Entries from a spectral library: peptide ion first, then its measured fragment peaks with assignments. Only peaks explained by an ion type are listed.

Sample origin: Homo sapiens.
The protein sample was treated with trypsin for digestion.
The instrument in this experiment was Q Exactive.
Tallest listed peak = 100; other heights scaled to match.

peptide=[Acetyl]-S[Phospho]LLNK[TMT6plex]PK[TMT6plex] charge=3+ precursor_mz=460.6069
<pre>
* 225.123/57 b2-H3PO4
* 230.170/100 cleaved tag
* 237.167/4 y2++
* 338.207/4 b3-H3PO4
* 376.275/24 y1
* 415.796/8 y3++
* 455.318/4 y2-H2O
* 464.304/3 y4-NH3++
* 472.817/16 y4++
* 473.328/69 y2
* 529.359/8 y5++
* 585.391/10 internal LNK[TMT6plex]
</pre>
Est. probability: 99%

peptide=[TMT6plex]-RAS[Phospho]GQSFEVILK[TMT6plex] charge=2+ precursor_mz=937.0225
<pre>
* 230.169/78 cleaved tag
* 364.149/6 internal SFE
* 376.275/37 y1
* 386.268/14 b1
* 440.282/3 b2-NH3
* 489.359/22 y2
* 526.328/18 b3-H3PO4
* 537.778/10 b8-H3PO4++
* 583.352/3 b4-H3PO4
* 586.769/3 b8++
* 587.313/2 b9-H3PO4++
* 596.319/4 a3
* 602.443/7 y3
* 701.510/8 y4
* 830.552/3 y5
* 888.028/100 parent-H3PO4++
* 977.619/3 y6
* 1064.661/3 y7
* 1074.551/10 b8-H3PO4
* 1173.618/4 b9-H3PO4
* 1249.728/4 y9
* 1286.702/4 b10-H3PO4
* 1318.753/3 y10-H3PO4
* 1389.797/7 y11-H3PO4
* 1399.778/3 b11-H3PO4
</pre>
Est. probability: 95%

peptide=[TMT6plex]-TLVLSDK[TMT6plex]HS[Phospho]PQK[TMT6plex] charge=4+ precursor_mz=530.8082
<pre>
* 110.071/43 imm H
* 185.165/2 internal LV-CO
* 213.159/2 internal LV
* 226.118/2 internal PQ
* 230.170/100 cleaved tag
* 292.682/4 y3-NH3++
* 301.196/9 y3++
* 303.223/4 a1
* 331.217/17 b1
* 335.707/3 y4-H3PO4++
* 376.275/34 y1
* 404.236/6 y5-H3PO4++
* 416.306/6 a2
* 426.290/3 b2-H2O
* 444.301/35 b2
* 467.328/3 internal K[TMT6plex]H-CO
* 473.290/3 internal DK[TMT6plex]
* 486.325/3 y2-H2O
* 487.306/11 y2-NH3
* 495.323/6 internal K[TMT6plex]H
* 504.334/18 y2
* 506.312/14 parent-H3PO4++++
* 506.562/18 parent-H3PO4++++ M+1
* 515.374/5 a3
* 543.369/34 b3
* 560.322/5 internal SDK[TMT6plex]
* 582.863/2 y6-H3PO4++
* 583.371/2 y3-H2O
* 601.386/27 y3
* 608.388/21 b7++
* 656.453/10 b4
* 670.405/6 y4-H3PO4
* 673.402/2 internal LSDK[TMT6plex]
* 676.916/3 b8++
* 683.892/4 y8-H3PO4++
* 711.427/3 b9-H3PO4++
* 740.436/3 y9-H3PO4++
* 743.485/3 b5
* 807.467/3 y5-H3PO4
* 840.505/3 b6-H2O
* 858.510/19 b6
</pre>
Est. probability: 99%

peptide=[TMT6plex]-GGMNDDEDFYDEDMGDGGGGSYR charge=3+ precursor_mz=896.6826
<pre>
* 120.081/100 imm F
* 136.076/83 imm Y
* 175.119/34 y1
* 217.081/8 internal DE-CO
* 223.108/4 internal SY-CO
* 227.066/7 internal DE-H2O
* 230.077/4 internal ND
* 230.170/15 cleaved tag
* 231.061/5 internal DD
* 245.077/24 internal DE
* 251.103/10 internal SY
* 279.097/12 internal YD
* 287.191/7 b1
* 321.156/8 y2-NH3
* 344.213/13 b2
* 360.104/10 internal DDE
* 465.209/5 y4-NH3
* 475.255/18 b3
* 589.297/12 b4
* 596.280/8 y6
* 653.300/70 y7
* 704.322/28 b5
* 751.294/5 y8-NH3
* 768.329/9 y8
* 819.347/47 b6
* 825.347/30 y9
* 920.402/6 a7
* 948.392/11 b7
* 956.389/26 y10
* 1045.412/5 b8-H2O
* 1063.420/81 b8
* 1071.417/8 y11
* 1210.489/16 b9
</pre>
Est. probability: 99%